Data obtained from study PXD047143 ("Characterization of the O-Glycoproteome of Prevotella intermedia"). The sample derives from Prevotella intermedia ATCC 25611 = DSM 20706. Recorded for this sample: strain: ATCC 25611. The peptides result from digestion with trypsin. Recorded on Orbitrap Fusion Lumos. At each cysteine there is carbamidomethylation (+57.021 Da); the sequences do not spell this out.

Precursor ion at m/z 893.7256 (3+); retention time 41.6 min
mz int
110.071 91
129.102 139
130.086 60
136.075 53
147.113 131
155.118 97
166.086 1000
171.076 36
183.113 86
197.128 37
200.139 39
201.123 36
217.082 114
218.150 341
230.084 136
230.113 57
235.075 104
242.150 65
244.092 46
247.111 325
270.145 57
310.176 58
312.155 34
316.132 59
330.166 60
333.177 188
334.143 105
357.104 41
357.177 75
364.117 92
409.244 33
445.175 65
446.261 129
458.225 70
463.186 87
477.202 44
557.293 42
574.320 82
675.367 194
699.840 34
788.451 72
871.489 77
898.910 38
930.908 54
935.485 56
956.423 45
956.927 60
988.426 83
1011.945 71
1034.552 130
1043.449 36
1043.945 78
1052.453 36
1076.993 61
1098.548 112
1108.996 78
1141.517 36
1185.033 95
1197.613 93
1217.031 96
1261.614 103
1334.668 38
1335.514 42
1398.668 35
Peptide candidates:
- VM[Oxidation]SELQDMDESHYYM[Oxidation]ITQLDAK, 99%
PTMs: oxidation on M2 and oxidation on M15
Calculated monoisotopic mass: 2678.1550 Da
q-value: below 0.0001
Observed mass: 2678.155 Da
Residues whose order the peaks leave open: V1-M2, M8-S11
Labelled peaks: y1 147.113; y2 218.150; y3 333.177; y4 446.261; y5 574.320; y6 675.367; y7 788.451; y8 935.485; y9 1098.548; y10 1261.614; y11 1398.668; y11++ 699.840; y15++ 930.908; y16++ 988.426; y17++ 1052.453; y18++ 1108.996; y20++ 1217.031; b2 247.111; b3 334.143; b4 463.186; y1-H2O 129.102; y1-NH3 130.086; y2-H2O 200.139; y2-NH3 201.123; y5-NH3 557.293; y8-CH4SO 871.489; y9-CH4SO 1034.552; y10-CH4SO 1197.613; y11-CH4SO 1334.668; y15-CH4SO++ 898.910; y16-CH4SO++ 956.423; y17-H2O++ 1043.449; y17-NH3++ 1043.945; y18-CH4SO++ 1076.993; y20-CH4SO++ 1185.033; b2-CH4SO 183.113; b3-CH4SO 270.145; b3-H2O 316.132; b4-H2O 445.175; SE internal 217.082; TQ internal 230.113; M[Oxidation]S internal 235.075; LQ internal 242.150; QD internal 244.092; SEL-H2O internal 312.155; SEL internal 330.166; LQD internal 357.177; M[Oxidation]SE internal 364.117; SELQ internal 458.225; M[Oxidation]SEL internal 477.202; imm H 110.071; imm Y 136.075; y16-CH4SO++ isotope 956.927